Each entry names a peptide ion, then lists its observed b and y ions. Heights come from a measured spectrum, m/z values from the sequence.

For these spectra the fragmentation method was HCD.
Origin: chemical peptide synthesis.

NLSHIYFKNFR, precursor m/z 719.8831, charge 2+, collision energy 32
<pre>
mz 175.12 | rel_int 122 | annotation y1
mz 228.13 | rel_int 202 | annotation b2
mz 315.17 | rel_int 48 | annotation b3
mz 322.19 | rel_int 37 | annotation y2
mz 436.23 | rel_int 78 | annotation y3
mz 452.23 | rel_int 264 | annotation b4
mz 494.27 | rel_int 26 | annotation y7++
mz 562.80 | rel_int 271 | annotation y8++
mz 564.33 | rel_int 120 | annotation y4
mz 565.31 | rel_int 155 | annotation b5
mz 606.32 | rel_int 314 | annotation y9++
mz 662.86 | rel_int 69 | annotation y10++
mz 711.39 | rel_int 454 | annotation y5
mz 728.37 | rel_int 34 | annotation b6
mz 874.46 | rel_int 999 | annotation y6
mz 875.44 | rel_int 396 | annotation b7
mz 987.54 | rel_int 601 | annotation y7
mz 1124.60 | rel_int 231 | annotation y8
mz 1211.63 | rel_int 255 | annotation y9
mz 1264.65 | rel_int 11 | annotation b10
</pre>

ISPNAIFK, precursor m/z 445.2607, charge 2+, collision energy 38
<pre>
mz 147.11 | rel_int 612 | annotation y1
mz 201.12 | rel_int 737 | annotation b2
mz 294.18 | rel_int 999 | annotation y2
mz 345.20 | rel_int 604 | annotation y6++
mz 407.27 | rel_int 303 | annotation y3
mz 478.30 | rel_int 391 | annotation y4
mz 483.26 | rel_int 206 | annotation b5
mz 592.35 | rel_int 577 | annotation y5
mz 689.40 | rel_int 851 | annotation y6
mz 776.43 | rel_int 312 | annotation y7
</pre>

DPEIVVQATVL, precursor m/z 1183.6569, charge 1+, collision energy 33
<pre>
mz 213.09 | rel_int 69 | annotation b2
mz 231.17 | rel_int 14 | annotation y2
mz 342.13 | rel_int 813 | annotation b3
mz 455.21 | rel_int 820 | annotation b4
mz 531.31 | rel_int 9 | annotation y5
mz 554.28 | rel_int 999 | annotation b5
mz 653.35 | rel_int 472 | annotation b6
mz 781.41 | rel_int 137 | annotation b7
mz 852.45 | rel_int 151 | annotation b8
mz 953.49 | rel_int 30 | annotation b9
</pre>

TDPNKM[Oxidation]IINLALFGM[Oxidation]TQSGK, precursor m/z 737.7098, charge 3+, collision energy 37
<pre>
mz 147.11 | rel_int 999 | annotation y1
mz 204.13 | rel_int 130 | annotation y2
mz 217.08 | rel_int 462 | annotation b2
mz 291.17 | rel_int 387 | annotation y3
mz 408.70 | rel_int 147 | annotation b7++
mz 419.22 | rel_int 178 | annotation y4
mz 436.20 | rel_int 83 | annotation y8++
mz 520.27 | rel_int 440 | annotation y5
mz 522.26 | rel_int 240 | annotation b9++
mz 556.27 | rel_int 108 | annotation b5
mz 578.81 | rel_int 143 | annotation b10++
mz 667.31 | rel_int 125 | annotation y6
mz 703.31 | rel_int 278 | annotation b6
mz 724.33 | rel_int 652 | annotation y7
mz 816.39 | rel_int 365 | annotation b7
mz 828.43 | rel_int 130 | annotation y15++
mz 871.40 | rel_int 497 | annotation y8
mz 929.48 | rel_int 147 | annotation b8
mz 984.48 | rel_int 288 | annotation y9
mz 1043.52 | rel_int 246 | annotation b9
mz 1055.54 | rel_int 176 | annotation y19++
</pre>

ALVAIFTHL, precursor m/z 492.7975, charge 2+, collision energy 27
<pre>
mz 132.10 | rel_int 83 | annotation y1
mz 185.13 | rel_int 688 | annotation b2
mz 269.16 | rel_int 221 | annotation y2
mz 284.20 | rel_int 336 | annotation b3
mz 315.68 | rel_int 37 | annotation y5++
mz 355.23 | rel_int 176 | annotation b4
mz 370.21 | rel_int 131 | annotation y3
mz 400.74 | rel_int 156 | annotation y7++
mz 468.32 | rel_int 20 | annotation b5
mz 517.28 | rel_int 336 | annotation y4
mz 630.36 | rel_int 503 | annotation y5
mz 701.40 | rel_int 999 | annotation y6
mz 800.47 | rel_int 795 | annotation y7
</pre>

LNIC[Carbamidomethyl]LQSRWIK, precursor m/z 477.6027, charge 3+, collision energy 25
<pre>
mz 147.11 | rel_int 56 | annotation y1
mz 228.13 | rel_int 273 | annotation b2
mz 260.20 | rel_int 10 | annotation y2
mz 341.22 | rel_int 46 | annotation b3
mz 345.21 | rel_int 8 | annotation y5++
mz 409.24 | rel_int 36 | annotation y6++
mz 446.28 | rel_int 10 | annotation y3
mz 465.78 | rel_int 203 | annotation y7++
mz 493.27 | rel_int 4 | annotation b8++
mz 501.25 | rel_int 11 | annotation b4
mz 545.79 | rel_int 478 | annotation y8++
mz 586.31 | rel_int 10 | annotation b9++
mz 602.34 | rel_int 999 | annotation y9++
mz 614.33 | rel_int 4 | annotation b5
mz 642.85 | rel_int 15 | annotation b10++
mz 659.36 | rel_int 868 | annotation y10++
mz 689.41 | rel_int 27 | annotation y5
mz 817.47 | rel_int 35 | annotation y6
mz 930.55 | rel_int 38 | annotation y7
mz 1090.58 | rel_int 20 | annotation y8
mz 1171.60 | rel_int 13 | annotation b9
</pre>

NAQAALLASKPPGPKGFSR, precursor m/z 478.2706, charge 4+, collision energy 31
<pre>
mz 175.12 | rel_int 76 | annotation y1
mz 186.09 | rel_int 201 | annotation b2
mz 314.15 | rel_int 71 | annotation b3
mz 346.20 | rel_int 26 | annotation y6++
mz 410.23 | rel_int 84 | annotation y12+++
mz 423.24 | rel_int 72 | annotation y8++
mz 447.93 | rel_int 210 | annotation y13+++
mz 466.24 | rel_int 94 | annotation y4
mz 471.76 | rel_int 999 | annotation y9++
mz 485.62 | rel_int 139 | annotation y14+++
mz 509.30 | rel_int 200 | annotation y15+++
mz 532.98 | rel_int 191 | annotation y16+++
mz 535.81 | rel_int 127 | annotation y10++
mz 575.67 | rel_int 43 | annotation y17+++
mz 579.32 | rel_int 380 | annotation b18+++
mz 579.32 | rel_int 380 | annotation y11++
mz 594.34 | rel_int 63 | annotation y5
mz 614.84 | rel_int 913 | annotation y12++
mz 671.39 | rel_int 455 | annotation y13++
mz 727.93 | rel_int 222 | annotation y14++
mz 763.45 | rel_int 188 | annotation y15++
mz 845.46 | rel_int 83 | annotation y8
mz 942.52 | rel_int 338 | annotation y9
</pre>

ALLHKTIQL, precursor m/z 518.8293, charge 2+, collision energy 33
<pre>
mz 132.10 | rel_int 235 | annotation y1
mz 185.13 | rel_int 999 | annotation b2
mz 260.16 | rel_int 262 | annotation y2
mz 298.21 | rel_int 59 | annotation b3
mz 332.71 | rel_int 51 | annotation b6++
mz 370.23 | rel_int 540 | annotation y6++
mz 389.25 | rel_int 121 | annotation b7++
mz 426.77 | rel_int 387 | annotation y7++
mz 435.27 | rel_int 333 | annotation b4
mz 453.28 | rel_int 145 | annotation b8++
mz 483.31 | rel_int 98 | annotation y8++
mz 563.37 | rel_int 278 | annotation b5
mz 602.39 | rel_int 573 | annotation y5
mz 664.41 | rel_int 413 | annotation b6
mz 739.45 | rel_int 885 | annotation y6
mz 777.50 | rel_int 251 | annotation b7
mz 852.53 | rel_int 418 | annotation y7
mz 905.56 | rel_int 95 | annotation b8
</pre>

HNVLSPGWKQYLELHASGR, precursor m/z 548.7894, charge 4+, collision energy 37
<pre>
mz 175.12 | rel_int 395 | annotation y1
mz 214.12 | rel_int 957 | annotation y6+++
mz 252.11 | rel_int 470 | annotation b2
mz 264.14 | rel_int 702 | annotation y5++
mz 319.17 | rel_int 284 | annotation y3
mz 320.68 | rel_int 219 | annotation y6++
mz 351.18 | rel_int 355 | annotation b3
mz 385.20 | rel_int 86 | annotation y7++
mz 390.21 | rel_int 999 | annotation y4
mz 441.74 | rel_int 72 | annotation y8++
mz 464.26 | rel_int 201 | annotation b4
mz 515.60 | rel_int 62 | annotation y13+++
mz 527.27 | rel_int 685 | annotation y5
mz 547.95 | rel_int 133 | annotation y14+++
mz 551.29 | rel_int 324 | annotation b5
mz 640.35 | rel_int 357 | annotation y6
mz 651.35 | rel_int 184 | annotation y11++
mz 655.84 | rel_int 57 | annotation b11++
mz 705.37 | rel_int 165 | annotation b7
mz 712.38 | rel_int 52 | annotation b12++
mz 769.40 | rel_int 378 | annotation y7
mz 821.43 | rel_int 211 | annotation y14++
mz 833.44 | rel_int 88 | annotation b14++
mz 864.94 | rel_int 56 | annotation y15++
mz 882.48 | rel_int 321 | annotation y8
mz 891.45 | rel_int 127 | annotation b8
mz 1045.54 | rel_int 284 | annotation y9
mz 1173.60 | rel_int 241 | annotation y10
</pre>

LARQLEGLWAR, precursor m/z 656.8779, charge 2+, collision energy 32
<pre>
mz 175.12 | rel_int 972 | annotation y1
mz 185.13 | rel_int 192 | annotation b2
mz 246.16 | rel_int 136 | annotation y2
mz 341.23 | rel_int 515 | annotation b3
mz 384.72 | rel_int 37 | annotation b7++
mz 432.24 | rel_int 165 | annotation y3
mz 469.29 | rel_int 89 | annotation b4
mz 534.30 | rel_int 109 | annotation b9++
mz 545.32 | rel_int 62 | annotation y4
mz 564.82 | rel_int 217 | annotation y9++
mz 569.82 | rel_int 94 | annotation b10++
mz 582.37 | rel_int 84 | annotation b5
mz 600.34 | rel_int 143 | annotation y10++
mz 602.34 | rel_int 999 | annotation y5
mz 711.41 | rel_int 580 | annotation b6
mz 731.38 | rel_int 556 | annotation y6
mz 768.44 | rel_int 211 | annotation b7
mz 844.47 | rel_int 488 | annotation y7
mz 881.52 | rel_int 823 | annotation b8
mz 972.53 | rel_int 719 | annotation y8
mz 1067.60 | rel_int 338 | annotation b9
mz 1138.64 | rel_int 411 | annotation b10
</pre>

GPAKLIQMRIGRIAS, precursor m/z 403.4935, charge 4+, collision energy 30
<pre>
mz 106.05 | rel_int 144 | annotation y1
mz 155.08 | rel_int 98 | annotation b2
mz 226.12 | rel_int 26 | annotation b3
mz 354.21 | rel_int 25 | annotation b4
mz 389.23 | rel_int 355 | annotation b11+++
mz 452.26 | rel_int 233 | annotation y8++
mz 462.62 | rel_int 122 | annotation y12+++
mz 467.30 | rel_int 65 | annotation b5
mz 486.30 | rel_int 129 | annotation y13+++
mz 503.29 | rel_int 71 | annotation y5
mz 516.29 | rel_int 627 | annotation y9++
mz 518.65 | rel_int 67 | annotation y14+++
mz 572.83 | rel_int 440 | annotation y10++
mz 616.38 | rel_int 34 | annotation y6
mz 629.38 | rel_int 999 | annotation y11++
mz 693.42 | rel_int 144 | annotation y12++
mz 728.94 | rel_int 63 | annotation y13++
</pre>

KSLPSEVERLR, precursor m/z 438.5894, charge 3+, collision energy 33
<pre>
mz 175.12 | rel_int 151 | annotation y1
mz 216.13 | rel_int 15 | annotation b2
mz 222.66 | rel_int 16 | annotation y3++
mz 288.20 | rel_int 28 | annotation y2
mz 329.22 | rel_int 11 | annotation b3
mz 336.71 | rel_int 65 | annotation y5++
mz 401.23 | rel_int 12 | annotation y6++
mz 444.30 | rel_int 39 | annotation y3
mz 444.75 | rel_int 48 | annotation y7++
mz 493.27 | rel_int 999 | annotation y8++
mz 549.82 | rel_int 266 | annotation y9++
mz 573.35 | rel_int 15 | annotation y4
mz 593.33 | rel_int 871 | annotation y10++
mz 672.42 | rel_int 22 | annotation y5
mz 741.41 | rel_int 9 | annotation b7
mz 801.46 | rel_int 21 | annotation y6
mz 870.46 | rel_int 8 | annotation b8
mz 888.49 | rel_int 47 | annotation y7
mz 985.54 | rel_int 68 | annotation y8
</pre>

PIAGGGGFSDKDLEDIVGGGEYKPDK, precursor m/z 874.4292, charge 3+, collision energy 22
<pre>
mz 147.11 | rel_int 103 | annotation y1
mz 211.14 | rel_int 605 | annotation b2
mz 282.18 | rel_int 345 | annotation b3
mz 339.20 | rel_int 130 | annotation b4
mz 359.19 | rel_int 568 | annotation y3
mz 396.22 | rel_int 102 | annotation b5
mz 475.73 | rel_int 141 | annotation y9++
mz 525.27 | rel_int 117 | annotation y10++
mz 639.32 | rel_int 94 | annotation y12++
mz 650.35 | rel_int 89 | annotation y5
mz 672.83 | rel_int 218 | annotation b14++
mz 730.34 | rel_int 612 | annotation b15++
mz 744.37 | rel_int 80 | annotation b9
mz 786.88 | rel_int 889 | annotation b16++
mz 836.41 | rel_int 881 | annotation y7
mz 864.93 | rel_int 136 | annotation b18++
mz 893.44 | rel_int 284 | annotation y8
mz 950.46 | rel_int 938 | annotation y9
mz 986.47 | rel_int 162 | annotation b21++
mz 987.49 | rel_int 190 | annotation b11
mz 1049.53 | rel_int 499 | annotation y10
mz 1085.02 | rel_int 107 | annotation y20++
mz 1113.53 | rel_int 132 | annotation y21++
mz 1132.05 | rel_int 176 | annotation b23++
mz 1142.04 | rel_int 154 | annotation y22++
mz 1170.55 | rel_int 337 | annotation y23++
mz 1206.07 | rel_int 999 | annotation y24++
</pre>

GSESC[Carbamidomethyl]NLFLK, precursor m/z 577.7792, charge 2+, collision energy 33
<pre>
mz 145.06 | rel_int 337 | annotation b2
mz 147.11 | rel_int 666 | annotation y1
mz 260.20 | rel_int 479 | annotation y2
mz 274.10 | rel_int 62 | annotation b3
mz 361.14 | rel_int 53 | annotation b4
mz 397.72 | rel_int 56 | annotation y6++
mz 407.27 | rel_int 551 | annotation y3
mz 441.23 | rel_int 52 | annotation y7++
mz 505.75 | rel_int 12 | annotation y8++
mz 520.35 | rel_int 186 | annotation y4
mz 521.17 | rel_int 7 | annotation b5
mz 549.27 | rel_int 18 | annotation y9++
mz 634.39 | rel_int 296 | annotation y5
mz 635.21 | rel_int 8 | annotation b6
mz 748.29 | rel_int 19 | annotation b7
mz 794.42 | rel_int 447 | annotation y6
mz 881.45 | rel_int 999 | annotation y7
mz 895.36 | rel_int 17 | annotation b8
mz 1008.45 | rel_int 12 | annotation b9
mz 1010.50 | rel_int 248 | annotation y8
</pre>